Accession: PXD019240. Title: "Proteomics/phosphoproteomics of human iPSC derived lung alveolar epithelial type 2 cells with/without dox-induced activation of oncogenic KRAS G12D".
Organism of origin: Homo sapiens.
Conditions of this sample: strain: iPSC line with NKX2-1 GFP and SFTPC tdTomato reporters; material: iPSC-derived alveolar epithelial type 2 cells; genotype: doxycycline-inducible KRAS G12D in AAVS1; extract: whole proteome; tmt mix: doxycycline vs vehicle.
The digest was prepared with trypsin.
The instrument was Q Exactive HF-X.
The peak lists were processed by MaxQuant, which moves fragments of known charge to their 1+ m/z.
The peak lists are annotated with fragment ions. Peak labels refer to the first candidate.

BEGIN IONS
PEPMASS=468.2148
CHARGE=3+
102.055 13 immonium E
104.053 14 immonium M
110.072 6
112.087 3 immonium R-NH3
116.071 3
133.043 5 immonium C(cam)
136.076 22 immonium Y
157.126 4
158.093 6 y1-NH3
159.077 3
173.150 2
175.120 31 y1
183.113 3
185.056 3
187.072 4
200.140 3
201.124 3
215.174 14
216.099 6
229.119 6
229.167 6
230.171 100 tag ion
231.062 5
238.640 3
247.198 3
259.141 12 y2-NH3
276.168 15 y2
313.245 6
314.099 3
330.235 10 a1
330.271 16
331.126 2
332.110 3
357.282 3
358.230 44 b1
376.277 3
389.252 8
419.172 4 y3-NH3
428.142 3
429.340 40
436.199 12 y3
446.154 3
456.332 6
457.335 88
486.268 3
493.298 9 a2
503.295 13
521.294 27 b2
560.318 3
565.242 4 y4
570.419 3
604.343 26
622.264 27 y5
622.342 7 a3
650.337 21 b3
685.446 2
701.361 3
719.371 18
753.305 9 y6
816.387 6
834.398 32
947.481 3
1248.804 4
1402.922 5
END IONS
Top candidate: [TMT6plex]-QYEMGEC[Carbamidomethyl]TR [99%]
Modifications: a TMT 6/10/11-plex tag on the N-terminus and carbamidomethylation on C7 | Chemical formula: C54[13C]4H92N15[15N]O20S2 | Calculated monoisotopic mass: 1401.6220 Da | Precursor mass error: +0.4 ppm | Order taken from the database: none